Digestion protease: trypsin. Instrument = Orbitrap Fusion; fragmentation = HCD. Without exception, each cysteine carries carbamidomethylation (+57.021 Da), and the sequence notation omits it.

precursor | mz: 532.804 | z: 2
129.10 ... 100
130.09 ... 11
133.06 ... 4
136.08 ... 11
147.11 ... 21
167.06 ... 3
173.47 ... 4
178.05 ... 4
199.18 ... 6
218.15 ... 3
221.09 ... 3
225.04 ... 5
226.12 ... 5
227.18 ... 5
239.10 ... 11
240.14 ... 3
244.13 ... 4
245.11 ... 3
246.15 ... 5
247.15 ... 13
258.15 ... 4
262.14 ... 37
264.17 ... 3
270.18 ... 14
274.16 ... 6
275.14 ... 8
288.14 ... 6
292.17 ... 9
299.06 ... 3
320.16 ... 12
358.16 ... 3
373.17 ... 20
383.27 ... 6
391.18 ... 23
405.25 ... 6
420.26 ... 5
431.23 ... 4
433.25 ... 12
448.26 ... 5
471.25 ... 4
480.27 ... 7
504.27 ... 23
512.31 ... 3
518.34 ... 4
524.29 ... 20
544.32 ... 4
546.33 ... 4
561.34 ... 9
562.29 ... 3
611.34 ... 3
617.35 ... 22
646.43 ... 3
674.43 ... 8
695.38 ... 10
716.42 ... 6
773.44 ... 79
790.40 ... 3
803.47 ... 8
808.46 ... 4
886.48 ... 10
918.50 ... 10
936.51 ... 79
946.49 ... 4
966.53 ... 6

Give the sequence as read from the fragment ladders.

Precursor at m/z 532.804 and 2+, hence neutral mass 1063.593 Da.

Reading the y ions from the C-terminus, with water plus a proton (19.018) as the start:
y1 147.11: +128.09 = K
y2 262.14: +115.03 = D
y3 391.18: +129.04 = E
y4 504.27: +113.09 = L/I
y5 617.35: +113.08 = L/I
y6 716.42: +99.07 = V
y7 773.44: +57.02 = G
y8 936.51: +163.07 = Y
From the final y ion to the full peptide (MH+): 128.09 = K

b ladder, starting at 1.007 for a proton, read from the N-terminus:
b2 292.17: +291.16 = tentatively K + Y, order unknown
b ion 448.26: +156.09 = tentatively R, or G + V, order unknown
b ion 561.34: +113.08 = L/I
b ion 674.43: +113.09 = L/I
b ion 803.47: +129.04 = E
b ion 918.50: +115.03 = D
MH+ less water exceeds the last b ion by 128.09, corresponding to K

The match is the peptide KYGVLIEDK. Its calculated mass is 1063.591 Da. The steps do not tell L from I, so the letters chosen there are not shown by the ladders.

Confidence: firm, 99%
Annotated peaks: 129.10 [y1-18], 936.51 [y8], 773.44 [y7], 262.14 [y2], 391.18 [y3], 504.27 [y4], 617.35 [y5], 147.11 [y1], 524.29 [prec-17^2], 373.17 [y3-18], 270.18 [GVL internal], 433.25 [YGVL internal], 320.16 [YGV internal], 130.09 [y1-17], 136.08 [immonium Y], 918.50 [b8], 292.17 [b2], 561.34 [b5], 275.14 [b2-17], 674.43 [b6], 803.47 [b7], 716.42 [y6], 199.18 [LI-28 internal], 274.16 [b2-18], 383.27 [GVLI internal], 227.18 [LI internal], 448.26 [b4], 420.26 [a4], 431.23 [b4-17], 471.25 [LIED internal], 244.13 [y2-18], 544.32 [b5-17], 646.43 [a6], 221.09 [YG internal], 264.17 [a2], 358.16 [IED internal], 245.11 [y2-17]